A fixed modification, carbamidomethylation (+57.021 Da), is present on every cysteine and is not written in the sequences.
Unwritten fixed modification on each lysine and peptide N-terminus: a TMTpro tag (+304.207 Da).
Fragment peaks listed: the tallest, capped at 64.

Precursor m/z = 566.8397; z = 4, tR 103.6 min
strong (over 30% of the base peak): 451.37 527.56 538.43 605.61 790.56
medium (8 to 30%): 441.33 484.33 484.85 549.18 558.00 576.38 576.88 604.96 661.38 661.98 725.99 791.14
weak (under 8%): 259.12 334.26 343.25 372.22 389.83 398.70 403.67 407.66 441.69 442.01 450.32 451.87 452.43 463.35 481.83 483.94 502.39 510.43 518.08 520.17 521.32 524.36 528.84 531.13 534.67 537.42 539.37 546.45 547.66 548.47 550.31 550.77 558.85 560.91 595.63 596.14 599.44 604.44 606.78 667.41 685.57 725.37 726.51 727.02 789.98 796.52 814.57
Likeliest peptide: TKEQILEEFSK (0.99)
Chemical formula: C84[13C]21H173N17[15N]6O30
Calculated mass: 2263.3245 Da
Explained intensity: 37%
Backbone bonds with an ion: 7 of 10
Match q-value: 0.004
Source protein: Heterogeneous nuclear ribonucleoprotein Q (SYNCRIP, O60506)
Species: Homo sapiens
Measured neutral mass: 2263.330 Da
Stretches of unproven order: T1-E3, Q4-I5
Marked peaks: 451.37 = y1 | 484.33 = b3^2 | 538.43 = y2 | 539.37 = y2 iso1 | 576.38 = y7-H2O^2 | 604.96 = b5^2 | 661.38 = b6^2 | 685.57 = y3 | 725.99 = b7^2 | 790.56 = b8^2 | 796.52 = y4-H2O

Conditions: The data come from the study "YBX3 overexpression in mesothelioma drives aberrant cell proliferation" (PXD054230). The analysed material came from Homo sapiens. The sample: material: cultured cells; extract: OOPS interface (RNA-bound proteins); mixed conditions: mesothelioma patient-derived cell lines 7T, 8T, 13T and healthy primary control cells. Proteins were proteolysed with trypsin. MS2 spectra: CID, acquired on Orbitrap Fusion Lumos. Fragment tolerance: 0.5 m/z.